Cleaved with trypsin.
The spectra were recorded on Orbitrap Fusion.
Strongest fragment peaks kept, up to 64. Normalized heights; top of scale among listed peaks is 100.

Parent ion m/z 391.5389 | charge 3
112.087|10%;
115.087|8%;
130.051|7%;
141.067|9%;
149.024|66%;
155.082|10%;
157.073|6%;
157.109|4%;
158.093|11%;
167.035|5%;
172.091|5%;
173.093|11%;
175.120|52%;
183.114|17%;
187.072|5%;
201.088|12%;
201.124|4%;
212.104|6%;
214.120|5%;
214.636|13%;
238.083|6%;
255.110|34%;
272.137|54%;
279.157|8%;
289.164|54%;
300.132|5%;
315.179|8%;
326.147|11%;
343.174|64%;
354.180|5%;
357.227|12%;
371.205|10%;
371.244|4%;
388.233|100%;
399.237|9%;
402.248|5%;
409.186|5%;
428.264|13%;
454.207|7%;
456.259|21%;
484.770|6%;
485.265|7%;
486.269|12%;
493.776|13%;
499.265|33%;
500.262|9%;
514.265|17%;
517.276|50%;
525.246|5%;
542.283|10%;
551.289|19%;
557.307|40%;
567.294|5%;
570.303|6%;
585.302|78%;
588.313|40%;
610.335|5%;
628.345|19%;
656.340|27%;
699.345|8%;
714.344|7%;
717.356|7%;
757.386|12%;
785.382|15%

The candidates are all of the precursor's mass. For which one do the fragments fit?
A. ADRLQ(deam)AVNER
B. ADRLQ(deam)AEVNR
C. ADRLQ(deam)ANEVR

Candidate B, ADRLQ(deam)AEVNR. Matched b and y ions stand at 12 for A, 15 for B and 12 for C.

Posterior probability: 99%
Annotation:
112.087	immonium R-NH3
157.109	y1-H2O
158.093	y1-NH3
172.091	b3²⁺
173.093	internal Q(deam)A-CO
175.120	y1
187.072	b2
201.088	internal Q(deam)A
214.120	internal VN
272.137	y2-NH3
289.164	y2
315.179	a3
326.147	b3-NH3
343.174	b3
371.205	y3-NH3
388.233	y3
399.237	internal RLQ(deam)
428.264	a4
456.259	b4
484.770	y8-H2O²⁺
485.265	y8-NH3²⁺
493.776	y8²⁺
499.265	y4-H2O
514.265	internal DRLQ(deam)
517.276	y4
542.283	y9-H2O²⁺
551.289	y9²⁺
557.307	a5
567.294	b5-H2O
570.303	y5-H2O
585.302	b5
588.313	y5
628.345	a6
656.340	b6
699.345	y6-H2O
717.356	y6
757.386	a7
785.382	b7